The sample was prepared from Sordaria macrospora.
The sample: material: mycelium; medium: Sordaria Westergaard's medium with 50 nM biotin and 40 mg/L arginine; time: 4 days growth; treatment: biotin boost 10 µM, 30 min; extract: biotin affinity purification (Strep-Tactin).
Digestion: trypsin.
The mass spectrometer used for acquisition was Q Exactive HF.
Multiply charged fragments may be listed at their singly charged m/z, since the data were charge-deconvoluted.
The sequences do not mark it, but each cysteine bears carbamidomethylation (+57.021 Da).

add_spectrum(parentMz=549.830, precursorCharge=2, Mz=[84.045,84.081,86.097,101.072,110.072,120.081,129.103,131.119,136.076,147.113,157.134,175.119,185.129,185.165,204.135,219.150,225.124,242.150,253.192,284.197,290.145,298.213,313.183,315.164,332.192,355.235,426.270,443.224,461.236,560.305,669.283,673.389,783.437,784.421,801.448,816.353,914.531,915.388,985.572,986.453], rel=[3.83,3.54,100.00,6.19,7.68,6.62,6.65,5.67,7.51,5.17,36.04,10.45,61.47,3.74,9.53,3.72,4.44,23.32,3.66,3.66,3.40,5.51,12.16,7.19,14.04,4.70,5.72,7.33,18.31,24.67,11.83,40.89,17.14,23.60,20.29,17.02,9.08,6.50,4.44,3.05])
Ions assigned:
  147.11 y1 +K
  204.14 y2 +G
  332.19 y3 +Q
  461.24 y4 +E
  560.31 y5 +V
  673.39 y6 +L
  801.45 y7 +Q
  914.53 y8 +I
  985.57 y9 +A
  185.13 b2 +LA
  298.21 b3 +I
  426.27 b4 +Q
  129.10 y1-H2O
  315.16 y3-NH3
  443.22 y4-H2O
  783.44 y7-H2O
  784.42 y7-NH3
  157.13 a2
  242.15 internal IQ
  355.24 internal IQL
  84.05 imm E-H2O
  84.08 imm K-NH3
  86.10 imm L/I
  101.07 imm Q
Plausible peptides:
#1 LAIQLVEQGK (confidence 99%)
Modified residues: none
Formula: C49H87N13O15
Species: Sordaria macrospora
Precursor neutral mass: 1097.645 Da